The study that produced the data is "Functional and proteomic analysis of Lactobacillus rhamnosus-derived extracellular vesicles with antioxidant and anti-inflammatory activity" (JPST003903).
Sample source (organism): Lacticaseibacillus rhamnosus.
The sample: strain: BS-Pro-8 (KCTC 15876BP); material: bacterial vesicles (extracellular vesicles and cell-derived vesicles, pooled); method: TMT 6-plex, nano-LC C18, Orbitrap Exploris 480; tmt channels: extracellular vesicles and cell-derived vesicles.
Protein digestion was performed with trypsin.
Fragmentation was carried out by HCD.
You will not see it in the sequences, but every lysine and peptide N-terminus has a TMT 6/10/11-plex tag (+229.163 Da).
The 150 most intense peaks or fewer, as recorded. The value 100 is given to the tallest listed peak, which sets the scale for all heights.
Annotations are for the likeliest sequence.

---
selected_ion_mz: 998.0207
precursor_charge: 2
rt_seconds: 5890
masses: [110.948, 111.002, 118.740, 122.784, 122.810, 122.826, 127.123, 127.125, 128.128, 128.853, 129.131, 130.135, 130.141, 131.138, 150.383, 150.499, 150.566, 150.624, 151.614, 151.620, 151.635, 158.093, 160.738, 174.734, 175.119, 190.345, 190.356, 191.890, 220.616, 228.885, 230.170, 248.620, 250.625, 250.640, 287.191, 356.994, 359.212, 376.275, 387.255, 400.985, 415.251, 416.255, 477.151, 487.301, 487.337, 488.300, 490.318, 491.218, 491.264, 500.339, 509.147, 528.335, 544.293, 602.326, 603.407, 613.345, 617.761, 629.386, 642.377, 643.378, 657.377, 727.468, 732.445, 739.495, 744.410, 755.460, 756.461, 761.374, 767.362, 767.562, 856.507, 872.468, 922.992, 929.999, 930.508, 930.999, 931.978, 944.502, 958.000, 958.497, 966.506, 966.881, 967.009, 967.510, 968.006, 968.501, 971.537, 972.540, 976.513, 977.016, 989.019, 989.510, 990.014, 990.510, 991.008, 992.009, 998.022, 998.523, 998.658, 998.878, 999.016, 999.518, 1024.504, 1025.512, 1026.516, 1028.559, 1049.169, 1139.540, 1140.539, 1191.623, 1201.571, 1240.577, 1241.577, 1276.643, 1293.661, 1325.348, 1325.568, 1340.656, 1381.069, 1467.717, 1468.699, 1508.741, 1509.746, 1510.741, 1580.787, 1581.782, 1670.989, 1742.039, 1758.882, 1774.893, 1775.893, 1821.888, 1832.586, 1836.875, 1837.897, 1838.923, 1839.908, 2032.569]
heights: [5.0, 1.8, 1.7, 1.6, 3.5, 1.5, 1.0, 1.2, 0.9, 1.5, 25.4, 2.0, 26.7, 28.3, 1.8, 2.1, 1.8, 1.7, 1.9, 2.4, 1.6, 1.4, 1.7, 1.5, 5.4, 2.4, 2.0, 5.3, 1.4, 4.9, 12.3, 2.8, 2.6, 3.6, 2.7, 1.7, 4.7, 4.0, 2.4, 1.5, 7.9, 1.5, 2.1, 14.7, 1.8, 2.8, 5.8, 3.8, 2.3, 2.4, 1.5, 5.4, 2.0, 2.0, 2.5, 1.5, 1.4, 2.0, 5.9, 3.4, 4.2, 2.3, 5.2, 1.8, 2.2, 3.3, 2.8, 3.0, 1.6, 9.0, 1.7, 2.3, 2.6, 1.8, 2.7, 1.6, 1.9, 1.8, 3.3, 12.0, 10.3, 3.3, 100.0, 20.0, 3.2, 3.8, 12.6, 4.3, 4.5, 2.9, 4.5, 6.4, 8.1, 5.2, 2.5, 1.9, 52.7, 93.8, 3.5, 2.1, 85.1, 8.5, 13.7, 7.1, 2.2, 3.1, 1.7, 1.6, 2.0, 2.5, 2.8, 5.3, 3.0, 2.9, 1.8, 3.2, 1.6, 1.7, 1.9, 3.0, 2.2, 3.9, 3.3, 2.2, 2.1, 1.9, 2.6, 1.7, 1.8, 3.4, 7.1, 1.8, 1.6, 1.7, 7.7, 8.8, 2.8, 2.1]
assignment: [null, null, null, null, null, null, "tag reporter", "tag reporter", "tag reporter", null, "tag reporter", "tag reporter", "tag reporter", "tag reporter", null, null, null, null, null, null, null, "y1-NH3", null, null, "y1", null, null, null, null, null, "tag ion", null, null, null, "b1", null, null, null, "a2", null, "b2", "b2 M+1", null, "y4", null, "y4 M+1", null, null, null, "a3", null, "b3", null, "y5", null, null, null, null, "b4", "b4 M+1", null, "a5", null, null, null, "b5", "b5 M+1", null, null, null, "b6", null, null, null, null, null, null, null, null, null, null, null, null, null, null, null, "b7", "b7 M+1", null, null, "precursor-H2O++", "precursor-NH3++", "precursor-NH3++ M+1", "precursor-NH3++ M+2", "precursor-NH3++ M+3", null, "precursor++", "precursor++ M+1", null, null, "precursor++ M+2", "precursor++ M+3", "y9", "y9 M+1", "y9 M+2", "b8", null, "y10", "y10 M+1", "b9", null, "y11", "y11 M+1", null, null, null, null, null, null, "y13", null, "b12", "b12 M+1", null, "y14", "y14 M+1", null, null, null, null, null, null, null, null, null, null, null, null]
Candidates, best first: {"GQINLTDGYTTDAQLR": "high"}
Molecular formula: C82[13C]4H140N23[15N]O30 | Calculated monoisotopic mass: 1994.0272 Da | Mass error: -0.2 ppm | Cleavages seen: 12 of 15 | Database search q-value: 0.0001 | Measured neutral mass: 1994.027 Da | Order not fixed by the main ion series: A13-L15
Further peaks fit a co-eluting peptide: EQGLSQMM[+15.9949]DELNK, charge 2, m/z 999.01; its peaks: y1 at 376.28; y2 at 490.32; b3 at 544.29; y3 at 603.41; b4 at 657.38; y4 at 732.45; b5 at 744.41; b6 at 872.47; y11 at 1510.74